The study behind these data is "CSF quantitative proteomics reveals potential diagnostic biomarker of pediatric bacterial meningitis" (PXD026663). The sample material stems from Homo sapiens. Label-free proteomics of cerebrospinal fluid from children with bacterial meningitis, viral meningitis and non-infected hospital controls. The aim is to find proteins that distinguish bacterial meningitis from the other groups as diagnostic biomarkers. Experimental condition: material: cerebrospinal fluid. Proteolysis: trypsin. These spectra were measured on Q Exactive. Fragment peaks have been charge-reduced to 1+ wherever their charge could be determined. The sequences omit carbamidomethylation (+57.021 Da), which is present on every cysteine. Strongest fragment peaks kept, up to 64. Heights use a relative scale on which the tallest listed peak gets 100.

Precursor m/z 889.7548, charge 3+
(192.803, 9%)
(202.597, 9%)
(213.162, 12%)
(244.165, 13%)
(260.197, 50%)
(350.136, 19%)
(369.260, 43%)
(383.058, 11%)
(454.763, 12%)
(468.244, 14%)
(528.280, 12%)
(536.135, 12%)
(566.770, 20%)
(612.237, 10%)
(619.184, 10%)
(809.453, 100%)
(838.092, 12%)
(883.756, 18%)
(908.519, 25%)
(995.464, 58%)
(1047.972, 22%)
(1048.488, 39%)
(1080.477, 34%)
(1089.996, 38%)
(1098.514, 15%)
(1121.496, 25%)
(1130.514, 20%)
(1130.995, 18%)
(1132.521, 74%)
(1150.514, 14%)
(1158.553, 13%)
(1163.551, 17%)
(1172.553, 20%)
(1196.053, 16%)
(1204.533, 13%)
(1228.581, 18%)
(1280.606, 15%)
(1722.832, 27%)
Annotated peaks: 213.162 -> b2; 260.197 -> y2; 369.260 -> b3; 454.763 -> b8^2+; 528.280 -> b9^2+; 566.770 -> y9^2+; 809.453 -> b7; 883.756 -> precursor-NH3^3+; 908.519 -> b8; 995.464 -> y8; 1121.496 -> b19-H2O^2+; 1130.514 -> b19^2+; 1132.521 -> y9; 1722.832 -> b15-CH4SO
Proposed peptide: LVRPEVDVM[Oxidation]CTAFHDNEETFLK selected as M+1 (prob. 0.35)